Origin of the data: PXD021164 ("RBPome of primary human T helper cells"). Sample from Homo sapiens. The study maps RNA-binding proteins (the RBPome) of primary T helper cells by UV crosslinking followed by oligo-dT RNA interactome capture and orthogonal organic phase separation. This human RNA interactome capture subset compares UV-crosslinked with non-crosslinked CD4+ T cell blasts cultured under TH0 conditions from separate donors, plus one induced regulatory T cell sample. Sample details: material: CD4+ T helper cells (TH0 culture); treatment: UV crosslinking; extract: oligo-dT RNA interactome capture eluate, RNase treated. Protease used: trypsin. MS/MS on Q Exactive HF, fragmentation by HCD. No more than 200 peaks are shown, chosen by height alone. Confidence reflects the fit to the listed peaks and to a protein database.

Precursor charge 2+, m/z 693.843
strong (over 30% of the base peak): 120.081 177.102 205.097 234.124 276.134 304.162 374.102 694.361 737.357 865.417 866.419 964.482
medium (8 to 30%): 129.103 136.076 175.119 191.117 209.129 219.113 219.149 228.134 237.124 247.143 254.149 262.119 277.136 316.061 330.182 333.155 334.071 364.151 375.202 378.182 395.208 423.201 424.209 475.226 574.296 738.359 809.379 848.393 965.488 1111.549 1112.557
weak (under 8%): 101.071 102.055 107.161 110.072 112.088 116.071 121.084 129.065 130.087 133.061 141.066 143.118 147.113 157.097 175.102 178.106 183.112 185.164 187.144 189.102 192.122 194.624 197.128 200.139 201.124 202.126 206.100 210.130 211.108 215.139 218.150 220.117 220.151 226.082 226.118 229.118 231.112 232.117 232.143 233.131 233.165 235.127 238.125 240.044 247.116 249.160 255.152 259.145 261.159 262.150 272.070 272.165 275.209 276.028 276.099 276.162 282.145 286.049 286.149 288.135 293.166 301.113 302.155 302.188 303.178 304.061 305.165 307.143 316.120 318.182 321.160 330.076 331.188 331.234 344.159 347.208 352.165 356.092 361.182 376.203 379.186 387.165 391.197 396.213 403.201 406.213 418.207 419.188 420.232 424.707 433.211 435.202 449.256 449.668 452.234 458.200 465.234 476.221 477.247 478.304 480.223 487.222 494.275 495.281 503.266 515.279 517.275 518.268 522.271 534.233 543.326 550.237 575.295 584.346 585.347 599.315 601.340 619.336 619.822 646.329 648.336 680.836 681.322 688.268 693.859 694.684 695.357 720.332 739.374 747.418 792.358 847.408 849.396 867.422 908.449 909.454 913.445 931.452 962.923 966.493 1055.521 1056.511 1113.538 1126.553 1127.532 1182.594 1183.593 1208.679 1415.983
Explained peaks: 101.071 imm. Q; 112.088 imm. R-NH3; 120.081 imm. F; 121.084 imm. F M+1; 136.076 imm. Y; 175.119 y1; 177.102 a2; 178.106 a2 M+1; 191.117 internal-FA-CO; 192.122 internal-FA-CO M+1; 200.139 internal-VQ-CO; 205.097 b2; 206.100 b2 M+1; 219.113 internal-FA; 219.149 internal-FV-CO; 220.117 internal-FA M+1; 220.151 internal-FV-CO M+1; 228.134 internal-VQ; 247.143 internal-FV; 276.134 b3; 277.136 b3 M+1; 301.113 internal-NE[Carbamidomethyl]; 318.182 internal-AFV; 344.159 y2-NH3; 361.182 y2; 375.202 internal-FVQ; 376.203 internal-FVQ M+1; 391.197 internal-VQY; 395.208 a4; 396.213 a4 M+1; 423.201 b4; 433.211 y6++; 458.200 y3-NH3; 475.226 y3; 494.275 a5; 495.281 a5 M+1; 522.271 b5; 574.296 y4; 575.295 y4 M+1; 720.332 y5-NH3; 737.357 y5; 738.359 y5 M+1; 847.408 y6-H2O; 848.393 y6-NH3; 849.396 y6-NH3 M+1; 865.417 y6; 866.419 y6 M+1; 867.422 y6 M+2; 964.482 y7; 965.488 y7 M+1; 966.493 y7 M+2; 1111.549 y8; 1112.557 y8 M+1; 1182.594 y9; 1183.593 y9 M+1
Proposed peptide: GFAFVQYVNE[Carbamidomethyl]R (prob. 0.75); anything else (prob. 0.25)
Precursor neutral mass: 1385.671 Da